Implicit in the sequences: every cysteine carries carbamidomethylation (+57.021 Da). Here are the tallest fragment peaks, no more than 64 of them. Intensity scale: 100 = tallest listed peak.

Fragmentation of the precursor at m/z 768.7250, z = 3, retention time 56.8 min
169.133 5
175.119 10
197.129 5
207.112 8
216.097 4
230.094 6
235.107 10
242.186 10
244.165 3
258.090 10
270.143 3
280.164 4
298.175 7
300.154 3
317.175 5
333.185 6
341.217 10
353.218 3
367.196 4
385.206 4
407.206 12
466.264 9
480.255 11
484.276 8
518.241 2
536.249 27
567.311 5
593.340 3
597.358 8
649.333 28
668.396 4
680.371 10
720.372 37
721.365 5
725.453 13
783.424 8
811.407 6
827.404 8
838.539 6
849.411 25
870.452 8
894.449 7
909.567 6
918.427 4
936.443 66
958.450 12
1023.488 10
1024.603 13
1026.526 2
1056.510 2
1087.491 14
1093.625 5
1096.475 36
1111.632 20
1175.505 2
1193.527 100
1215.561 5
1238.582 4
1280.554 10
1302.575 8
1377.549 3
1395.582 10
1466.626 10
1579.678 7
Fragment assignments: 169.133: int. PV-CO | 175.119: y1 | 197.129: int. PV | 230.094: int. PC-CO | 242.186: b2 | 258.090: int. PC | 280.164: int. PVT-H2O | 298.175: int. PVT | 300.154: int. LAD | 385.206: int. PVTS | 407.206: y3 | 484.276: int. PVTSV | 518.241: y4-H2O | 536.249: y4 | 597.358: int. PVTSVL | 649.333: y5 | 720.372: y6 | 725.453: b7 | 838.539: b8 | 849.411: y7 | 909.567: b9 | 918.427: y8-H2O | 936.443: y8 | 1024.603: b10 | 1056.510: b20-H2O²⁺ | 1093.625: b11-H2O | 1096.475: y9 | 1111.632: b11 | 1175.505: y10-H2O | 1193.527: y10 | 1280.554: y11 | 1395.582: y12 | 1466.626: y13
Shortlist: {"LKPVTSVLADSPCSEAIETMR": "confident, 99%"}
Modified residues: only the fixed ones; Elemental formula: C97H166N26O34S2; Precursor error: +1.3 ppm; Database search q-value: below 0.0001; Taxon: Sordaria macrospora; Precursor neutral mass: 2303.153 Da; Residues whose order the peaks leave open: L1-K2, P3-V7, T19-M20
Likely also present: YASQEM(ox)MSIFSAR, charge 2, m/z 768.84; its peaks: 235.107: b2 | 333.185: y3 | 480.255: y4 | 593.340: y5 | 680.371: y6 | 811.407: y7 | 958.450: y8 | 1087.491: y9 | 1302.575: y11

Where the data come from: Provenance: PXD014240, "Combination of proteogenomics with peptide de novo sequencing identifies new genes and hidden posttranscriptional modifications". The analysed material came from Sordaria macrospora. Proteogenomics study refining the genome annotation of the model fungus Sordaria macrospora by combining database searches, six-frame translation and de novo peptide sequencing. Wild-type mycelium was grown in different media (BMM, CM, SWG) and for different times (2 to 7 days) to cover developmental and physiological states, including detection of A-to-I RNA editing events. Experimental condition: strain: R19027 (wild type); genotype: wild type; genome: PRJNA391581; material: mycelium; time: 7 days; medium: BMM liquid medium; method: trypsin digestion, pH 8. Proteolytic enzyme: trypsin.